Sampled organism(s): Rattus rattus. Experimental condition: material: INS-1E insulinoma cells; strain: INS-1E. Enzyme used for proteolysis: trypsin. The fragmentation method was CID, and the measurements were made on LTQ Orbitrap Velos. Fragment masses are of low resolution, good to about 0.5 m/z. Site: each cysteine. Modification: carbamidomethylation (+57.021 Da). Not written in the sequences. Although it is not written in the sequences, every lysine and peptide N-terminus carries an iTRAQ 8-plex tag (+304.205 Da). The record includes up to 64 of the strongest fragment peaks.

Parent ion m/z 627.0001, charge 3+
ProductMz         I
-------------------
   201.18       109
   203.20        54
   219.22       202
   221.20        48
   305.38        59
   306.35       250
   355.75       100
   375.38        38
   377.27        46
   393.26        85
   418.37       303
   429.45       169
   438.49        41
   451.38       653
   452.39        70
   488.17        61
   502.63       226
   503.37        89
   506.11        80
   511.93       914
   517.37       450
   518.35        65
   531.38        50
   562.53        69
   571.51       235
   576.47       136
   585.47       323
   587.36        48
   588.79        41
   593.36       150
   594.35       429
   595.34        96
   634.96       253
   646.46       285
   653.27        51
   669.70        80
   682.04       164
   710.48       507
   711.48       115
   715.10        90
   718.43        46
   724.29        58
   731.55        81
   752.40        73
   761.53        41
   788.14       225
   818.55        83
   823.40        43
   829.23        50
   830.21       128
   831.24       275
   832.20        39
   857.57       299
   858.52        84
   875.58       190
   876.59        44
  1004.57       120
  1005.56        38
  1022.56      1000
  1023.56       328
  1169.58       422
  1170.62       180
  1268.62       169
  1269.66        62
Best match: LVEN[+0.9840]GGM[+15.9949]FVCK (prob. 98%)
Molecular formula: C68[13C]14H135N19[15N]2O24S2
Theoretical neutral mass: 1877.9841 Da
Mass error: -3.0 ppm
Intensity explained: 79%
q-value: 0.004
Ions assigned: y1 = 451.38; y2++ = 306.35; y3 = 710.48; y3++ = 355.75; y4 = 857.57; y5 = 1004.57; y6++ = 531.38; y9++ = 682.04; y10++ = 731.55; b1 = 418.37; b2 = 517.37; b3 = 646.46; b4 = 761.53; b5 = 818.55; b6 = 875.58; b6++ = 438.49; b7 = 1022.56; b7++ = 511.93; b8 = 1169.58; b8++ = 585.47; b9 = 1268.62; b9++ = 634.96; b10++ = 715.10; y2-H2O = 593.36; y2-NH3 = 594.35; b8-H2O++ = 576.47; y4++ or b6-H2O++ = 429.45; y5++ or b7-H2O++ = 502.63; y1 M+1 = 452.39; b2 M+1 = 518.35; y2-NH3 M+1 = 595.34; y3 M+1 = 711.48; y4 M+1 = 858.52; b6 M+1 = 876.59; b7 M+1 = 1023.56; b8 M+1 = 1170.62; b9 M+1 = 1269.66